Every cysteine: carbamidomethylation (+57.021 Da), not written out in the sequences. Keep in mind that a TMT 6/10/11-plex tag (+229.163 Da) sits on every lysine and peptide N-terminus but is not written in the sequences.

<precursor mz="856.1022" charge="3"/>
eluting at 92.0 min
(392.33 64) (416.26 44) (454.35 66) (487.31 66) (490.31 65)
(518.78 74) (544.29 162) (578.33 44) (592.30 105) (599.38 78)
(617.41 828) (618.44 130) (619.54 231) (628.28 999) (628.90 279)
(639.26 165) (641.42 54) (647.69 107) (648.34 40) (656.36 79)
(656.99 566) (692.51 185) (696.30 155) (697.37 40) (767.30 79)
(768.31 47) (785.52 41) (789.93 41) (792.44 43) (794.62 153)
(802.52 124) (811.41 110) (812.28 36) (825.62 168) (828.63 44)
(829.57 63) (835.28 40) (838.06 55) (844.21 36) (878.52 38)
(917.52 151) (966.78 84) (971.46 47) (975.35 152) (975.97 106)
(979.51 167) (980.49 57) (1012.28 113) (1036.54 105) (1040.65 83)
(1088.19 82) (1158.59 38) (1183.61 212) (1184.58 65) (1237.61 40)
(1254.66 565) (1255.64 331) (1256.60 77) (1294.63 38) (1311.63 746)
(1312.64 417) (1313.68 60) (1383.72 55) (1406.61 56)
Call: GEAGPP(+15.99)GPAGFAGPP(+15.99)GADGQP(+15.99)GAK - 0.70
Observed mass: 2565.285 Da
What each peak is:
ion	m/z
b2+	416.26
b4+	544.29
b11++	592.30
y4-H2O+	599.38
y4+	617.41
y4+ isotope	618.44
b12++ or y11++	628.28
b5+	641.42
b13++	656.36
y12++	656.99
y13++	692.51
b16++	789.93
y15++	794.62
y6+	802.52
b7+	811.41
b7+ isotope	812.28
b17++	825.62
y17++	878.52
y7+	917.52
y8-NH3+	971.46
b20++	975.35
b9+	979.51
b9+ isotope	980.49
y20++	1012.28
b10+	1036.54
y21++	1040.65
y10+	1158.59
b11+	1183.61
b11+ isotope	1184.58
y11-H2O+	1237.61
b12+	1254.66
y11+	1255.64
y11+ isotope	1256.60
y12-H2O+	1294.63
b13+	1311.63
y13+	1383.72

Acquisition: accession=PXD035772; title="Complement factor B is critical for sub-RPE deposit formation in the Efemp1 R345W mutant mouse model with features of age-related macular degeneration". The analysed material came from Mus musculus. Whole eyes minus lens; reduction, alkylation, ethanol-chloroform precipitation, trypsin digestion, TMT11 labelling, pooled, high-pH reversed-phase fractionation into 12 fractions, SPS-MS3 on Orbitrap Fusion Lumos. enzyme=trypsin. Instrument: Orbitrap Fusion Lumos; fragmentation: CID. Low-resolution MS/MS; allow 0.5 m/z on fragment masses.